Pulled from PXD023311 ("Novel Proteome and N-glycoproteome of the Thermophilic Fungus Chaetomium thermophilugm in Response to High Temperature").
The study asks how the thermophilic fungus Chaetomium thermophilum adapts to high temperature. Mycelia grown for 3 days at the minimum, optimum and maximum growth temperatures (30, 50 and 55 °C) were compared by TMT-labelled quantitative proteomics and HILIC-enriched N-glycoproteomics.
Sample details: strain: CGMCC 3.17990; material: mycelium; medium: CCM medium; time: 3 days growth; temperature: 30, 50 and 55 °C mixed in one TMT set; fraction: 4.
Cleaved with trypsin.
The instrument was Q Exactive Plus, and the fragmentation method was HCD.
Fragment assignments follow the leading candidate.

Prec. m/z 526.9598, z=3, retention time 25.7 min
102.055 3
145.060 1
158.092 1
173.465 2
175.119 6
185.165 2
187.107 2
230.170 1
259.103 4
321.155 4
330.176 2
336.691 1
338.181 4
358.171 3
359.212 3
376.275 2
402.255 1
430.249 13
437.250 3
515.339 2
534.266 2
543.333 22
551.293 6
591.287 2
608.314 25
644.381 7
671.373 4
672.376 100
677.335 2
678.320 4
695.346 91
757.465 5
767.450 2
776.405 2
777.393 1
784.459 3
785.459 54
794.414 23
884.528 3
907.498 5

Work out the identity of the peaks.
672.376 -> b4, 695.346 -> y6, 785.459 -> b5, 608.314 -> y5, 794.414 -> y7, 543.333 -> b3, 430.249 -> b2, 644.381 -> a4, 551.293 -> y4, 175.119 -> y1, 757.465 -> a5, 907.498 -> y8, 338.181 -> y2, 321.155 -> y2-NH3, 259.103 -> internal SGN, 678.320 -> y6-NH3, 884.528 -> b6, 102.055 -> E immonium, 359.212 -> b1, 358.171 -> internal VSGN, 437.250 -> y3, 677.335 -> y6-H2O, 591.287 -> y5-NH3, 515.339 -> a3, 187.107 -> internal VS, 776.405 -> y7-H2O, 767.450 -> b5-H2O, 534.266 -> y4-NH3, 230.170 -> tag ion, 777.393 -> y7-NH3, 402.255 -> a2, 145.060 -> internal SG, 158.092 -> y1-NH3

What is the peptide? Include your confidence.
1. [TMT6plex]-EALELVSGNVYR [0.99]